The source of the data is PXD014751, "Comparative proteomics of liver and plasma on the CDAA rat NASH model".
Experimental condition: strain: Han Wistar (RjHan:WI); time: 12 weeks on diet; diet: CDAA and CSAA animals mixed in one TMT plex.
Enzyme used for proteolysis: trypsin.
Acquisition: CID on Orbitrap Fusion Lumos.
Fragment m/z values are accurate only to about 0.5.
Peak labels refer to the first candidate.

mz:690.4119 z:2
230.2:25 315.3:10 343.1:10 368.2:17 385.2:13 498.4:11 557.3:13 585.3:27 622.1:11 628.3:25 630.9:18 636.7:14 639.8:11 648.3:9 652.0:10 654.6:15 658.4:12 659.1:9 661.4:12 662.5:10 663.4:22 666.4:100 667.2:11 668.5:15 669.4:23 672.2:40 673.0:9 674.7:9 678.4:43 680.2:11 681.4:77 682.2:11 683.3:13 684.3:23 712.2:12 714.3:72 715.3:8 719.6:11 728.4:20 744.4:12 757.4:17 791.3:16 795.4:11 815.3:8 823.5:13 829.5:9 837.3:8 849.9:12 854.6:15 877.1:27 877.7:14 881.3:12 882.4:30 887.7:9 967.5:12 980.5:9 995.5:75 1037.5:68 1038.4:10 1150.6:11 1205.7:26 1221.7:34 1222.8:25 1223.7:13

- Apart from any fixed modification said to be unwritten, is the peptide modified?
  Reportable modification: yes; a TMT 6/10/11-plex tag on the N-terminus.

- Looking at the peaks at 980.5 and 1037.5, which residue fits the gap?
  Gap: 57.0 | Match: glycine (G) | Residue mass: 57.0

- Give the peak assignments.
  y(3) at 385.2; y(4) at 498.4; y(6) at 666.4; y(7) at 795.4; y(9) at 980.5; y(10) at 1037.5; b(1) at 343.1; b(4) at 585.3; b(5) at 714.3; b(7) at 882.4; b(8) at 995.5; b(10) at 1205.7; a(1) at 315.3; a(4) at 557.3; prec-H2O++ at 681.4; y(6) isotope at 667.2; b(5) isotope at 715.3; y(10) isotope at 1038.4

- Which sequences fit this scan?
  - [+229.1629]-IGGQEPALPLR, probability 99%